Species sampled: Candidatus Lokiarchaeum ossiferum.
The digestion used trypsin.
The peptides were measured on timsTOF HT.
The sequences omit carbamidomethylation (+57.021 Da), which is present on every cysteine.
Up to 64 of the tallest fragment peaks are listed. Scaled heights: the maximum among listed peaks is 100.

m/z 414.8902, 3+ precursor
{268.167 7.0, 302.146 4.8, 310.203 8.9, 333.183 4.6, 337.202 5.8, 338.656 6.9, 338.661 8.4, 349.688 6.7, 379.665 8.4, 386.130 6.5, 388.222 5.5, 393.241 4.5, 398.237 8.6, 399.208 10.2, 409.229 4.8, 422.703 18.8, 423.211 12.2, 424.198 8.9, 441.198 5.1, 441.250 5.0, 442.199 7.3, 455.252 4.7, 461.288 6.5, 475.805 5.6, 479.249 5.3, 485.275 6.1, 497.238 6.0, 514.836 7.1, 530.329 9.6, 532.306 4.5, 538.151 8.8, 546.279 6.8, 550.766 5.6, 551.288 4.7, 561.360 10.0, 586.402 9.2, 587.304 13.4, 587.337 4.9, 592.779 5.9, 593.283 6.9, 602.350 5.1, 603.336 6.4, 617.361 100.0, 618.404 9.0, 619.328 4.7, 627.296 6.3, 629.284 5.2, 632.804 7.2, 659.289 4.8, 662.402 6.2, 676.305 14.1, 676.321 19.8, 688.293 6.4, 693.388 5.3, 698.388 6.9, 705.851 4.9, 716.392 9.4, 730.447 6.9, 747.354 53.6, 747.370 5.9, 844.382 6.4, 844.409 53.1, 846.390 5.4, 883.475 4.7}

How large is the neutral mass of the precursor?
1241.649 Da [(m/z − 1.00728) × 3].

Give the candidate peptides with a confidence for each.
ITAIPAYNSHR 0.99

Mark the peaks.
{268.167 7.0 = b3-H2O+, 302.146 4.8 = ?, 310.203 8.9 = ?, 333.183 4.6 = ?, 337.202 5.8 = ?, 338.656 6.9 = ?, 338.661 8.4 = y5++, 349.688 6.7 = ?, 379.665 8.4 = ?, 386.130 6.5 = ?, 388.222 5.5 = ?, 393.241 4.5 = ?, 398.237 8.6 = ?, 399.208 10.2 = y3+, 409.229 4.8 = ?, 422.703 18.8 = y7++, 423.211 12.2 = ?, 424.198 8.9 = ?, 441.198 5.1 = ?, 441.250 5.0 = ?, 442.199 7.3 = ?, 455.252 4.7 = ?, 461.288 6.5 = ?, 475.805 5.6 = ?, 479.249 5.3 = y8++, 485.275 6.1 = ?, 497.238 6.0 = ?, 514.836 7.1 = ?, 530.329 9.6 = ?, 532.306 4.5 = ?, 538.151 8.8 = ?, 546.279 6.8 = ?, 550.766 5.6 = ?, 551.288 4.7 = ?, 561.360 10.0 = ?, 586.402 9.2 = ?, 587.304 13.4 = ?, 587.337 4.9 = ?, 592.779 5.9 = ?, 593.283 6.9 = ?, 602.350 5.1 = ?, 603.336 6.4 = ?, 617.361 100.0 = ?, 618.404 9.0 = ?, 619.328 4.7 = ?, 627.296 6.3 = ?, 629.284 5.2 = ?, 632.804 7.2 = ?, 659.289 4.8 = y5-NH3+, 662.402 6.2 = ?, 676.305 14.1 = ?, 676.321 19.8 = y5+, 688.293 6.4 = ?, 693.388 5.3 = ?, 698.388 6.9 = ?, 705.851 4.9 = ?, 716.392 9.4 = ?, 730.447 6.9 = ?, 747.354 53.6 = y6+, 747.370 5.9 = ?, 844.382 6.4 = ?, 844.409 53.1 = y7+, 846.390 5.4 = ?, 883.475 4.7 = ?}

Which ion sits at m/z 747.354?
For m/z 747.354, the assignment is y6+: the last 6 residues (AYNSHR), charge 1+.